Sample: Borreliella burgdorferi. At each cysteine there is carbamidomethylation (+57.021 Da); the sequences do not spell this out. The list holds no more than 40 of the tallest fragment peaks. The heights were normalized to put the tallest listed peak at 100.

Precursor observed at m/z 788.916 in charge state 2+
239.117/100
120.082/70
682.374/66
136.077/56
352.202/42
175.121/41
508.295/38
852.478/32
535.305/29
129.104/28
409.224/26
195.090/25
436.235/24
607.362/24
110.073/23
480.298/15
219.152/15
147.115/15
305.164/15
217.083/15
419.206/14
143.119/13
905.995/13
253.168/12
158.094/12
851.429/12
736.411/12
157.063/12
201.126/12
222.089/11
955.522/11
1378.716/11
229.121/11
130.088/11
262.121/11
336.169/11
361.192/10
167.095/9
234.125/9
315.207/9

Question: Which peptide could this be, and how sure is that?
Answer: (+42.01)-RPETAQGIFVNFR
Probability correct: 0.99
Alternative assignments: -

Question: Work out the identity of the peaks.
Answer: 120.082 [immonium F], 158.094 [y1-NH3], 175.121 [y1], 305.164 [y2-NH3], 361.192 [internal FVN], 419.206 [y3-NH3], 436.235 [y3], 535.305 [y4], 682.374 [y5], 852.478 [y7], 1378.716 [y12]

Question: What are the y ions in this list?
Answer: y1, y3, y4, y5, y7 and y12.

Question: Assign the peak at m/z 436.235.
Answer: The peak at m/z 436.235 is assigned to y3, which represents the last 3 residues (NFR), charge 1+.